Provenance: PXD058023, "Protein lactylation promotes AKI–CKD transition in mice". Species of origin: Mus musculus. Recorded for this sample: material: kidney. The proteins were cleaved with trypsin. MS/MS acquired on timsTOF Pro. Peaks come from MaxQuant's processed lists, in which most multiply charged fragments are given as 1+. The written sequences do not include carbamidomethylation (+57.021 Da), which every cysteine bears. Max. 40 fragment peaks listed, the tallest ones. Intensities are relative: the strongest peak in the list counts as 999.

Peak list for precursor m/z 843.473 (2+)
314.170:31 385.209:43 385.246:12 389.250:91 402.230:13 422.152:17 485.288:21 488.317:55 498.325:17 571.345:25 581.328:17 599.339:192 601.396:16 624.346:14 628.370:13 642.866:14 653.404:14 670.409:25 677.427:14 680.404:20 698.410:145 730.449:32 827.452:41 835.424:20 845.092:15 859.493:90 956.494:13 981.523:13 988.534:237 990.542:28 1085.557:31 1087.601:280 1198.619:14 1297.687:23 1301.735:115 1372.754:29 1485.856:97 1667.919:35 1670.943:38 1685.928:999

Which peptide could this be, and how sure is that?
AELAK[hydroxyisobutyryl]VEEEIVTLR (strong, 90%)

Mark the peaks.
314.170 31 b3
385.209 43 b4
385.246 12 internal-AK[hydroxyisobutyryl]V
389.250 91 y3
402.230 13 n/a
422.152 17 n/a
485.288 21 n/a
488.317 55 y4
498.325 17 n/a
571.345 25 a5
581.328 17 b5-H2O
599.339 192 b5
601.396 16 y5
624.346 14 n/a
628.370 13 n/a
642.866 14 y10-NH3(2+)
653.404 14 n/a
670.409 25 n/a
677.427 14 n/a
680.404 20 b6-H2O
698.410 145 b6
730.449 32 y6
827.452 41 b7
835.424 20 n/a
845.092 15 n/a
859.493 90 y7
956.494 13 b8
981.523 13 n/a
988.534 237 y8
990.542 28 n/a
1085.557 31 n/a
1087.601 280 y9
1198.619 14 b10
1297.687 23 b11
1301.735 115 y10
1372.754 29 y11
1485.856 97 y12
1667.919 35 n/a
1670.943 38 n/a
1685.928 999 prec

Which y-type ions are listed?
y3, y4, y5, y6, y7, y8, y9, y10, y11 and y12.

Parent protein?
Tumor protein D54 (Tpd52l2, Q9CYZ2), residues 51 to 64.